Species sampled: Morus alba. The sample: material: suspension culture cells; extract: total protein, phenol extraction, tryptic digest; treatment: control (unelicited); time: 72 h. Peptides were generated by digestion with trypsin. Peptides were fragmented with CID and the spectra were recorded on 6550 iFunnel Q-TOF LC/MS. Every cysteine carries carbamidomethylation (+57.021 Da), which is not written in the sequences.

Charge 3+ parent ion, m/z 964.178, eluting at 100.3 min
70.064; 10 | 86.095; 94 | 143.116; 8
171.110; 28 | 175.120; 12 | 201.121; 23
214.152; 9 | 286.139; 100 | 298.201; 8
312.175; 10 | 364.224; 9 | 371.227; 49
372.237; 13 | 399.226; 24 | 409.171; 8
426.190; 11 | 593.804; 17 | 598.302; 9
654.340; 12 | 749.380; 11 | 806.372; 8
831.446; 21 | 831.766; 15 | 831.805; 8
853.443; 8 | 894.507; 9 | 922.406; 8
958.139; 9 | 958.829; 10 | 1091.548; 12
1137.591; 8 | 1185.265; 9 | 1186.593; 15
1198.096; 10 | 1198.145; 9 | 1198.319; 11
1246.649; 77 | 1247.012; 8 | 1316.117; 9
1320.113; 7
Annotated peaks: 175.12 = y1 +R | 312.18 = y2 +H | 1091.55 = y18++ | 1198.15 = y20++ +NV | 1246.65 = y21++ +P | 171.11 = b2 +GL | 286.14 = b3 +D | 399.23 = b4 +I | 143.12 = a2 | 371.23 = a4 | 70.06 = imm. P | 86.10 = imm. L/I
Best hit: GLDIPNVDLIIHYELPNSSEIFVHR (confidence 90%)
PTMs: none; Intensity explained: 59%; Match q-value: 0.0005; Precursor neutral mass: 2889.512 Da; Stretches of unproven order: G1-L2, N6-V7, D8-V23